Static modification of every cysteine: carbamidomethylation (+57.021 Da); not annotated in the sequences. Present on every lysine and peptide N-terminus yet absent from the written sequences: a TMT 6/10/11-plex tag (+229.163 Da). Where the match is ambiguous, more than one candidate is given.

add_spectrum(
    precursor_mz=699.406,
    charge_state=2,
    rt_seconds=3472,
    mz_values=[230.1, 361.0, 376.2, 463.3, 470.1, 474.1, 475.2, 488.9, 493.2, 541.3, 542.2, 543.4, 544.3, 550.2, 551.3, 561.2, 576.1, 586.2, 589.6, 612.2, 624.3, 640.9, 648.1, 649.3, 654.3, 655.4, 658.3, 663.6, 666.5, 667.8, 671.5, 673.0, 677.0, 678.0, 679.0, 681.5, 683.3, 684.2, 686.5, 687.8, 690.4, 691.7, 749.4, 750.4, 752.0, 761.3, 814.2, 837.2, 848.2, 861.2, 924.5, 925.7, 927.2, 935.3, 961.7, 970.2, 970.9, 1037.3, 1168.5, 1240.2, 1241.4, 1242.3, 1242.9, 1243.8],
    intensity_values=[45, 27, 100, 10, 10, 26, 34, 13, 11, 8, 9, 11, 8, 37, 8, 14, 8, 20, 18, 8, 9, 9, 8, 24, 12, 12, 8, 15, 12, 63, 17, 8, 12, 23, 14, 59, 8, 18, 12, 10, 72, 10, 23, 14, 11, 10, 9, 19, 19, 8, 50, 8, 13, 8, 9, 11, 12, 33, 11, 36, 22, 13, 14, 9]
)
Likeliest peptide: MLSSTVSSK [99%]
Formula: C54[13C]8H110N12[15N]2O19S
Monoisotopic mass: 1396.8001 Da
Explained intensity: 39%
Backbone bonds with an ion: 8 of 8
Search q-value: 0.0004
Taxon: Mus musculus
Neutral mass: 1396.797 Da
Fragment assignments: 361.0: b1+, 376.2: y1+, 463.3: y2+, 474.1: b2+, 550.2: y3+, 551.3: y3+ M+1, 561.2: b3+, 648.1: b4+, 649.3: y4+, 690.4: precursor-H2O++, 749.4: b5+, 837.2: y6+, 848.2: b6+, 924.5: y7+, 935.3: b7+, 1037.3: y8+

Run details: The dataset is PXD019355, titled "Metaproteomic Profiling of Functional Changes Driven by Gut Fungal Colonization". The sample was sourced from Mus musculus. Conditions of this sample: material: jejunal tissue. Peptides were generated by digestion with trypsin. Measured on Orbitrap Fusion Lumos (CID). The fragment scans are low resolution (about ±0.5 m/z).